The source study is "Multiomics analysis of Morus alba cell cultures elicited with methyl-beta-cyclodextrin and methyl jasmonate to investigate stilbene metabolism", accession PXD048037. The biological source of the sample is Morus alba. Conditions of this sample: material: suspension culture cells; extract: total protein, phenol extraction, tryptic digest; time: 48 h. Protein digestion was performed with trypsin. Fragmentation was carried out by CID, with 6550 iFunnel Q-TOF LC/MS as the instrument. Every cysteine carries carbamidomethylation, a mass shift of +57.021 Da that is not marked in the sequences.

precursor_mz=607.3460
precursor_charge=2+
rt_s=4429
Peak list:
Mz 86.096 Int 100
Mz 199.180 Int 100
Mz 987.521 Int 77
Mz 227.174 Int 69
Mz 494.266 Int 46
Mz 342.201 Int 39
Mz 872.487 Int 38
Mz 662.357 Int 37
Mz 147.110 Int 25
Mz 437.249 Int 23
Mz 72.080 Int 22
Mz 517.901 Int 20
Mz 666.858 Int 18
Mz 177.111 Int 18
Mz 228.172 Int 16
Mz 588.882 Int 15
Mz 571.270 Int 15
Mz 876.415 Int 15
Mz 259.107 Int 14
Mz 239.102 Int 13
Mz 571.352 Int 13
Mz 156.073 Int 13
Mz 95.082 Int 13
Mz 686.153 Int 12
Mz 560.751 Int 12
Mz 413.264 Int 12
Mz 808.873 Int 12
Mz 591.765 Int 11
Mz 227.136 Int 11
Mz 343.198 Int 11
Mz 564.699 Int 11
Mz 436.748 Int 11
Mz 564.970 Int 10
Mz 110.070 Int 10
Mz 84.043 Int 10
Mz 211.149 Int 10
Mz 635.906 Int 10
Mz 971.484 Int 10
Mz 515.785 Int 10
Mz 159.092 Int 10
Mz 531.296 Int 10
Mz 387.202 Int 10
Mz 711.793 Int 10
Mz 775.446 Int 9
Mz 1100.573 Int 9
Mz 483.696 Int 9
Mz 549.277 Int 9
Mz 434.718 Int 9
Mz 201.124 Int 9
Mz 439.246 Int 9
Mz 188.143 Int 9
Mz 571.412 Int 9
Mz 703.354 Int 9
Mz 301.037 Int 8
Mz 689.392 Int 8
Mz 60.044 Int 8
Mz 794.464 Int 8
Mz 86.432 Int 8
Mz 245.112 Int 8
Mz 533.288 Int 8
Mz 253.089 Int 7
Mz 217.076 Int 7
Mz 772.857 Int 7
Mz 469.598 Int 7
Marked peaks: y1 +K 147.110 | y4 +ECL 549.277 | y5 +L 662.357 | y6 +I 775.446 | y7 +P 872.487 | y7(2+) 436.748 | y8 +D 987.521 | y8(2+) 494.266 | b2 +LI 227.174 | b3 +D 342.201 | b7 794.464 | a2 199.180 | imm. E-18 84.043 | imm. L/I 86.096
Call: LIDPILECLK, 99%
Mods: only the fixed ones; Elemental formula: C55H96N12O16S; Calculated monoisotopic mass: 1212.6788 Da; Precursor mass error: -1.1 ppm; Backbone bonds with an ion: 7 of 9; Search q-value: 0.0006; Measured neutral mass: 1212.677 Da; Residues the ladder does not order: C8-L9